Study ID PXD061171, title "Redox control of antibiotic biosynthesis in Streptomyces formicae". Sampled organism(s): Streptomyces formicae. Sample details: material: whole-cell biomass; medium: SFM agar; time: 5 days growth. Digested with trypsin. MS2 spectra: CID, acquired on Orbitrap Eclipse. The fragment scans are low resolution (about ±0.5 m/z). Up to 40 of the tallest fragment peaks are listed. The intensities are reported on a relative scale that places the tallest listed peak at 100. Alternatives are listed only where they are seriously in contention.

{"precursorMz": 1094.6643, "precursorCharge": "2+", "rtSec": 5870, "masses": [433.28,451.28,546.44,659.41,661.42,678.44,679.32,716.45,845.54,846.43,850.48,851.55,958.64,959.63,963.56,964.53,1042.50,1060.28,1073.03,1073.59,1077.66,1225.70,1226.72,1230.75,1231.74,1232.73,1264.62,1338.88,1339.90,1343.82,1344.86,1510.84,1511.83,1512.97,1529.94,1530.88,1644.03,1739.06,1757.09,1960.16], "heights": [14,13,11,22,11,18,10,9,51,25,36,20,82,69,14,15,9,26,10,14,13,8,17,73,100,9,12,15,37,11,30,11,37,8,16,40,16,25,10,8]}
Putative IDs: {"[TMTpro]-QLLGELPGLIGDQVK[TMTpro]": 0.99}
PTMs: a TMTpro tag on the N-terminus and a TMTpro tag on K15
Error: +0.8 ppm
Backbone bonds with an ion: 10 of 14
Protein: 3-dehydroquinate synthase (aroB, A0A291Q465)
Species: Streptomyces formicae
Explained peaks: b6 at 958.64 | y9 at 1230.75 | b5 at 845.54 | y5 at 850.48 | b5 iso1 at 846.43 | y14-NH3 at 1739.06 | b3 at 659.41 | y5 iso1 at 851.55 | y3 at 678.44 | y12 at 1529.94 | b10 at 1338.88 | y6 at 963.56 | b1 at 433.28 | y1 at 451.28 | b2 at 546.44 | y10 at 1343.82 | y3-NH3 at 661.42 | b12 at 1510.84 | b4 at 716.45 | b9 at 1225.70